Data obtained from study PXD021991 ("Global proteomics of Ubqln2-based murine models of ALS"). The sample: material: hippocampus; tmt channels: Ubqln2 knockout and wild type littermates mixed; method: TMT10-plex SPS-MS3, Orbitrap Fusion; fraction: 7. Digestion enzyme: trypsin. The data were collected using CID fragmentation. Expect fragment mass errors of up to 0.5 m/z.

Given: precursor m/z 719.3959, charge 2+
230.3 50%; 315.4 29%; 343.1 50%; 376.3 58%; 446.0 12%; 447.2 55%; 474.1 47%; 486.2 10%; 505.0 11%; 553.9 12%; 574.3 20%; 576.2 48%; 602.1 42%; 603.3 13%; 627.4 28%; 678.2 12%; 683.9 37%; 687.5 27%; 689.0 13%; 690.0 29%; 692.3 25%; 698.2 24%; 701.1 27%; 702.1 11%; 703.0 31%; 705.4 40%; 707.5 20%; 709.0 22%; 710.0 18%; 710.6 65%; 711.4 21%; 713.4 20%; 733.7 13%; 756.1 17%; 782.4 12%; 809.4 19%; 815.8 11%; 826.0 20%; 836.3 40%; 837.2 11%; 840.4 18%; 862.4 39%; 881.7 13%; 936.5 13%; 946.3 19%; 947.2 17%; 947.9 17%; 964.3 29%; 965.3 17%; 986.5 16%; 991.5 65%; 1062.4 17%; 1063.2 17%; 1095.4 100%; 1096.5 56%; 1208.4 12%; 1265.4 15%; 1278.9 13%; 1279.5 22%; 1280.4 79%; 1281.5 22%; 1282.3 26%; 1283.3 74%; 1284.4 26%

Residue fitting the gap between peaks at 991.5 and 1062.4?
The gap is 70.9, which matches alanine (A), residue mass 71.0.

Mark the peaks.
343.1 is b1 | 376.3 is y1 | 446.0 is a2 | 447.2 is y2 | 474.1 is b2 | 574.3 is a3 | 576.2 is y3 | 602.1 is b3 | 705.4 is y4 | 710.6 is precursor-18^2 | 836.3 is y5 | 837.2 is y5 13C | 862.4 is b5 | 946.3 is y6-18 | 964.3 is y6 | 965.3 is y6 13C | 991.5 is b6 | 1062.4 is b7 | 1095.4 is y7 | 1096.5 is y7 13C

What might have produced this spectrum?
{"(tmt)-IMQMEEAK(tmt)": "high, 99%"}